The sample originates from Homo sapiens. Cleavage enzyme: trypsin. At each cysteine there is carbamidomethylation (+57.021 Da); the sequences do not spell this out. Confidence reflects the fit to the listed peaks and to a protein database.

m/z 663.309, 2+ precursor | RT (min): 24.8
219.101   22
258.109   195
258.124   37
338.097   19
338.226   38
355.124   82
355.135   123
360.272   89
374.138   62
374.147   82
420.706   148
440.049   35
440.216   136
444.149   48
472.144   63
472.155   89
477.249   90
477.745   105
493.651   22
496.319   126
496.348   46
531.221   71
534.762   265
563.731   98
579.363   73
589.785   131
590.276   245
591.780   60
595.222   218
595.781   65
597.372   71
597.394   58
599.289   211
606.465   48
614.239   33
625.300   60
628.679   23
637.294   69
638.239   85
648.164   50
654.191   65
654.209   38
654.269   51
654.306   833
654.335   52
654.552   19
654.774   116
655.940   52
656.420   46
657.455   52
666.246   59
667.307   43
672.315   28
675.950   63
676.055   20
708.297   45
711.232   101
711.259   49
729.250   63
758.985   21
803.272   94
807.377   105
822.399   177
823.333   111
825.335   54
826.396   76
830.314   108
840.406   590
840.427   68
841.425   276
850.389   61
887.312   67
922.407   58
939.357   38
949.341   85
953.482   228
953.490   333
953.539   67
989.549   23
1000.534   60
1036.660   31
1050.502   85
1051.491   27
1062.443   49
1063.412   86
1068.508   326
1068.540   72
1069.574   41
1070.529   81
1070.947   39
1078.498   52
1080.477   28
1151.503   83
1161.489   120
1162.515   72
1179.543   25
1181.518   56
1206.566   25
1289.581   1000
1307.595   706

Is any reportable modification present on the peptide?
Yes, the following: phosphorylation on Y5.

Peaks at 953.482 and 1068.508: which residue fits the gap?
gap=115.026; residue=aspartate (D); residue mass=115.027

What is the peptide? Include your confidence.
#1 EQDIY[+79.9663]THLVK [99%]

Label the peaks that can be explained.
m/z 258.109: b2
m/z 355.124: b3-H2O
m/z 420.706: y6²⁺
m/z 477.249: y7²⁺
m/z 496.319: y4
m/z 534.762: y8²⁺
m/z 579.363: y5-H2O
m/z 589.785: y9-H2O²⁺
m/z 590.276: y9-NH3²⁺
m/z 597.372: y5
m/z 654.306: prec-H2O²⁺
m/z 711.232: b5-H2O
m/z 729.250: b5
m/z 822.399: y6-H2O
m/z 840.406: y6
m/z 949.341: b7-H2O
m/z 953.482: y7
m/z 1050.502: y8-H2O
m/z 1051.491: y8-NH3
m/z 1062.443: b8-H2O
m/z 1063.412: b8-NH3
m/z 1068.508: y8
m/z 1161.489: b9-H2O
m/z 1179.543: y9-NH3

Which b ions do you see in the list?
b2 and b5.

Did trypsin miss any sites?
None were missed.